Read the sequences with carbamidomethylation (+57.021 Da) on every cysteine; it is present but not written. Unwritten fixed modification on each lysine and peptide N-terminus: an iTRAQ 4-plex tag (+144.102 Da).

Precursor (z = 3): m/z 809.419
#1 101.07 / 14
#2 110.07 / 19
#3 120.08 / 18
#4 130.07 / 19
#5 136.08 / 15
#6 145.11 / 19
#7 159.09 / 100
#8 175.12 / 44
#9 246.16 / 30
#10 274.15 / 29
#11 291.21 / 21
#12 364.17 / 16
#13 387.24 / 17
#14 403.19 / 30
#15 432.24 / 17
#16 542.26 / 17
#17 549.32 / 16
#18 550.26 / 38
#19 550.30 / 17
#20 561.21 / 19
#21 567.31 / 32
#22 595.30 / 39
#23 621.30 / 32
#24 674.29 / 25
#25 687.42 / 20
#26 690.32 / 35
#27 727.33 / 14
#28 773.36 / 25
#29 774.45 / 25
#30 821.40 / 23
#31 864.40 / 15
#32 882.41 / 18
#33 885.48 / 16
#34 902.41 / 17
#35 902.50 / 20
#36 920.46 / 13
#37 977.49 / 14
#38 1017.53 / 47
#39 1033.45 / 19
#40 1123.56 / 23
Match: DMHQALQDFLSAQQVQAPVR, about even, 60%
Fragment annotation: y_1 175.12; b_5 727.33; b_5^2+ 364.17; b_8^2+ 542.26; b_15-17^2+ 920.46; immonium Q 101.07; immonium H 110.07; immonium F 120.08; intact tag 145.11

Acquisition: The sample is from Mus musculus. Experimental condition: material: sperm; itraq mix: Cmtm4 knockout and wild type. The protein sample was treated with trypsin for digestion. For these measurements the instrument was Q Exactive.